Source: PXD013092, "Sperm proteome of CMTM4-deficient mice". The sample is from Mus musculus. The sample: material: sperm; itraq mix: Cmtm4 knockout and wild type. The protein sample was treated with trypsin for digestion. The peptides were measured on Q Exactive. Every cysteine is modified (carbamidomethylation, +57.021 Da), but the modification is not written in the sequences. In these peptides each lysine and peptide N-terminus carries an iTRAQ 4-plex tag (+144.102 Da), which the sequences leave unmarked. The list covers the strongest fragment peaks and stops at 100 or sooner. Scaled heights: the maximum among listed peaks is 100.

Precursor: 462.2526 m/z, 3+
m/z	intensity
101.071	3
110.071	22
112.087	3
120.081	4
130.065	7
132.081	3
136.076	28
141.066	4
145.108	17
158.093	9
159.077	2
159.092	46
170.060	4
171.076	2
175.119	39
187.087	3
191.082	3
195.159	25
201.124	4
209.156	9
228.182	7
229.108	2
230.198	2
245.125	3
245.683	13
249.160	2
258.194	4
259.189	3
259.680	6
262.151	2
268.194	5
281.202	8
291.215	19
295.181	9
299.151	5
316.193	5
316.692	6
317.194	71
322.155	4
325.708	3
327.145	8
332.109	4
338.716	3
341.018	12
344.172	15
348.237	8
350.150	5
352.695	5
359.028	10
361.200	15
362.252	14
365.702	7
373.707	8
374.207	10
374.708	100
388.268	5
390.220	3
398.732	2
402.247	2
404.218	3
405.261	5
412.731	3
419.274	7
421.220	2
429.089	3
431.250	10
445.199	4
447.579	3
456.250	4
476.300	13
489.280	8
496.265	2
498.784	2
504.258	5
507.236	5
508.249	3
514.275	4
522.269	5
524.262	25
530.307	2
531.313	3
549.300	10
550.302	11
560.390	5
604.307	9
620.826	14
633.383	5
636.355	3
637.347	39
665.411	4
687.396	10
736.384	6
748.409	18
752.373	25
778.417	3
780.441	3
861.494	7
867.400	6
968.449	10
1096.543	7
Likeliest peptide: KTDDLYWR
Certainty: almost certain
Runners-up: nothing close
PTMs: only the fixed ones | Molecular formula: C58[13C]6H97N15[15N]2O17 | Precursor mass error: -2.2 ppm | Protein match: Sperm-associated microtubule inner protein 4 (Spmip4, Q9D5Y0) | Protein positions: 436-443 | Taxon: Mus musculus | Residues whose order the peaks leave open: none
Annotation:
m/z 175.119: y1
m/z 361.200: y2
m/z 524.262: y3
m/z 637.347: y4
m/z 752.373: y5
m/z 867.400: y6
m/z 968.449: y7
m/z 209.156: b1++
m/z 259.680: b2++
m/z 633.383: b3
m/z 317.194: b3++
m/z 748.409: b4
m/z 374.708: b4++
m/z 861.494: b5
m/z 431.250: b5++
m/z 158.093: y1-NH3
m/z 344.172: y2-NH3
m/z 507.236: y3-NH3
m/z 365.702: b4-H2O++
m/z 456.250: p-H2O+++
m/z 322.155: internal YW-CO
m/z 332.109: internal TDD
m/z 350.150: internal YW
m/z 112.087: imm(R-NH3)
m/z 136.076: imm(Y)
m/z 159.092: imm(W)
m/z 145.108: tag ion